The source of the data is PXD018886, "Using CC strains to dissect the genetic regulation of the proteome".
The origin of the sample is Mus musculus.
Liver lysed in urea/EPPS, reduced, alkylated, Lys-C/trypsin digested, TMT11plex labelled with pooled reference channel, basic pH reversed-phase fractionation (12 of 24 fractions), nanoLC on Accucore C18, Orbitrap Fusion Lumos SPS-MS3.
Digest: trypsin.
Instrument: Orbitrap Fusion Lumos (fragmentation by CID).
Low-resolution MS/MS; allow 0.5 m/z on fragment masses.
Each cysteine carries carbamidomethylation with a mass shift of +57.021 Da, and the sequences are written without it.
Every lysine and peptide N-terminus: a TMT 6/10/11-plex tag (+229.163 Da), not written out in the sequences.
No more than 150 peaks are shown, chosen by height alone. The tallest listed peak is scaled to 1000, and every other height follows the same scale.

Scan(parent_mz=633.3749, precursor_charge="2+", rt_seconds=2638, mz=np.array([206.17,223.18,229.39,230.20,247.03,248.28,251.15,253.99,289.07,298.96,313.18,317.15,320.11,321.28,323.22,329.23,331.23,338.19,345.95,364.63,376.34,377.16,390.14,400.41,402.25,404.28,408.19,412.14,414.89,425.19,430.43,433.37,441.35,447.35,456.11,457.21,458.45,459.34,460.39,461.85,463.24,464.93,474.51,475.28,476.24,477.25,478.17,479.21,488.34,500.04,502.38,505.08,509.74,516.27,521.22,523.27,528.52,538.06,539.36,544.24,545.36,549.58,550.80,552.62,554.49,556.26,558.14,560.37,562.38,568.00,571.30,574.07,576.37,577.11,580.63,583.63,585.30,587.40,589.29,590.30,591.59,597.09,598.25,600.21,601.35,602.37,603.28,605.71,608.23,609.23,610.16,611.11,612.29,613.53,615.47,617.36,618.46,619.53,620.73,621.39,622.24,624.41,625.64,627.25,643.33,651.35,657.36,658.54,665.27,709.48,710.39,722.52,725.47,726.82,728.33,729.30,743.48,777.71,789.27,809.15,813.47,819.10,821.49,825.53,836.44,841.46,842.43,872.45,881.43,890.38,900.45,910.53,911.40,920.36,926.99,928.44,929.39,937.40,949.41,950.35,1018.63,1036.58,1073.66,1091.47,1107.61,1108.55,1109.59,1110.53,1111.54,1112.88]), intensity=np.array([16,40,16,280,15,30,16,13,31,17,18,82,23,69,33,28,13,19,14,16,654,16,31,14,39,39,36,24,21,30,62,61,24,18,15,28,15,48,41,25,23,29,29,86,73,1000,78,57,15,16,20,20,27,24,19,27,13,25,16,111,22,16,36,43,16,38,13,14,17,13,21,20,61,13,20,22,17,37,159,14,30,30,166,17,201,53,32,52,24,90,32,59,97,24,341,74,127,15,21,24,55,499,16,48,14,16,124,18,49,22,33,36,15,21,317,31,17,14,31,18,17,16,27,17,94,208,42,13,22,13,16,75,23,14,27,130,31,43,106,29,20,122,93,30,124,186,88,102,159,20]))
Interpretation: SINLALSYR
Confidence: very strong
Other candidates: nothing close
PTMs: only the fixed ones | Calculated monoisotopic mass: 1264.7342 Da | Error: +0.8 ppm | Matched intensity: 26% | Bond coverage: 8 of 8 | From protein: Kynurenine 3-monooxygenase (Kmo, Q91WN4)
Interpreted peaks: a1 (289.07); b1 (317.15); y2-H2O (320.11); a2 (402.25); b2-H2O (412.14); y3 (425.19); y8²⁺ (475.28); a3 (516.27); b3 (544.24); b3+i (545.36); y5 (609.23); y5+i (610.16); prec-H2O²⁺ (624.41); b4 (657.36); b4+i (658.54); b5-H2O (710.39); b5 (728.33); b5+i (729.30); y7 (836.44); b6 (841.46); b6+i (842.43); b7-H2O (910.53); b7 (928.44); b7+i (929.39); y8 (949.41); y8+i (950.35); b8 (1091.47)